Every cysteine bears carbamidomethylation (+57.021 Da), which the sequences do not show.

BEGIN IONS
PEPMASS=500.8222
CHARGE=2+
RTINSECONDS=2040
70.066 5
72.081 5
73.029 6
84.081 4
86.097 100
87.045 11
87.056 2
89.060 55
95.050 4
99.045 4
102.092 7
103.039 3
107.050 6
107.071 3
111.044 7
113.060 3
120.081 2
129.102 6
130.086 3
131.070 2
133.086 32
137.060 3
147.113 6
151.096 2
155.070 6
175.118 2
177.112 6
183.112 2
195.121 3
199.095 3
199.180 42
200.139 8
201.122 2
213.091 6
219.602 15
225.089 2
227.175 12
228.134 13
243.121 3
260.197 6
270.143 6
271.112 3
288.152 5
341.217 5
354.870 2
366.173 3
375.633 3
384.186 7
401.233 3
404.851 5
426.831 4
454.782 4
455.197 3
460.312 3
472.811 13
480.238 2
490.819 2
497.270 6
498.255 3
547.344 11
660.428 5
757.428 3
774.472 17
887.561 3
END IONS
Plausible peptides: {"LLNISSLIK": "confident, 99%"}
Calculated monoisotopic mass: 999.6328 Da
Precursor mass error: -3.0 ppm
Intensity explained: 47%
Bonds covered: 7 of 8
Protein: T-complex protein 1 subunit theta (PF3D7_0214000, O96220)
Organism: Plasmodium falciparum
Observed mass: 999.630 Da
Ion assignments: 84.081 (Imm-K-NH3), 86.097 (Imm-L/I), 87.056 (Imm-N), 129.102 (y1-H2O), 130.086 (y1-NH3), 147.113 (y1), 183.112 (int. IS-H2O), 199.180 (a2), 200.139 (int. LN-CO), 201.122 (int. IS), 227.175 (b2), 228.134 (int. LN), 260.197 (y2), 341.217 (b3), 460.312 (y4), 547.344 (y5), 660.428 (y6), 774.472 (y7), 887.561 (y8)

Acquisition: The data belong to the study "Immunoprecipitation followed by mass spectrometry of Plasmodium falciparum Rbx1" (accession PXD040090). This sample is of Plasmodium falciparum 3D7 origin. Parasite lysates (NP-40) immunoprecipitated with Myc-Trap beads; eluates stacked on SDS-PAGE, in-gel trypsin digestion; LC-MS/MS on Q Exactive HF with HCD fragmentation. Experimental condition: genotype: episomal PfRbx1-myc expression; treatment: Myc-Trap immunoprecipitation; extract: anti-Myc immunoprecipitate eluate. Protease used: trypsin. MS instrument: Q Exactive HF | fragmentation: HCD.